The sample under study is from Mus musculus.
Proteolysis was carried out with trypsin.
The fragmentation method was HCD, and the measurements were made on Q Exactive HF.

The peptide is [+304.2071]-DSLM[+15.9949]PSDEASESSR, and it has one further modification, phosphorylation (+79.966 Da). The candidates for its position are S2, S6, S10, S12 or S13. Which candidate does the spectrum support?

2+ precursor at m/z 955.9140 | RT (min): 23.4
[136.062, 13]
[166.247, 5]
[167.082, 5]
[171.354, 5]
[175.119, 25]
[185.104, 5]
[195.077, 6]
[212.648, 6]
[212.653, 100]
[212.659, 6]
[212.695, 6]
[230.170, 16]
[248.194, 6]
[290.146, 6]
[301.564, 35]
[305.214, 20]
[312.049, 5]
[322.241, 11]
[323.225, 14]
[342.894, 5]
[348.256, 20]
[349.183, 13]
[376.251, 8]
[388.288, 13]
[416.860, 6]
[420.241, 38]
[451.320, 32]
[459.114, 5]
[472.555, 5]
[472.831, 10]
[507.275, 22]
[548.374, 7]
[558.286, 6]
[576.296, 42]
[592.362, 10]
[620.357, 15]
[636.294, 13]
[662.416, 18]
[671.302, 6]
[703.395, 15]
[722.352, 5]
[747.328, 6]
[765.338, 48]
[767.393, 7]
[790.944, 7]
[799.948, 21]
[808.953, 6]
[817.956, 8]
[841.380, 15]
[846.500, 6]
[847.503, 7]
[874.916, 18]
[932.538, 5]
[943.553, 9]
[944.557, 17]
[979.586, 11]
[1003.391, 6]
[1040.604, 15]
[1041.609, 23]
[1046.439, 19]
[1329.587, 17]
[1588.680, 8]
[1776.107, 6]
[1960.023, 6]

The peptide is [+304.2071]-DSLM[+15.9949]PS[+79.9663]DEASESSR; the site is S6. The ions b2 at 507.275, b3 at 620.357 and b4 at 767.393 fit S6 and not S2. Supporting ion data: y6 at 636.294 and y7 at 765.338. Fit: S6, not S10. Localization to S6 is in line with y3 at 349.183, y6 at 636.294 and y7 at 765.338; localization to S12 is not.

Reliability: 90%
Peak assignments: y7 at 765.338 | b1 at 420.241 | y1 at 175.119 | b2 at 507.275 | tag ion at 305.214 | y10-H3PO4 at 1046.439 | b3 at 620.357 | b4-CH4SO at 703.395 | y6 at 636.294 | y3 at 349.183 | a3 at 592.362 | b4 at 767.393 | y7-H2O at 747.328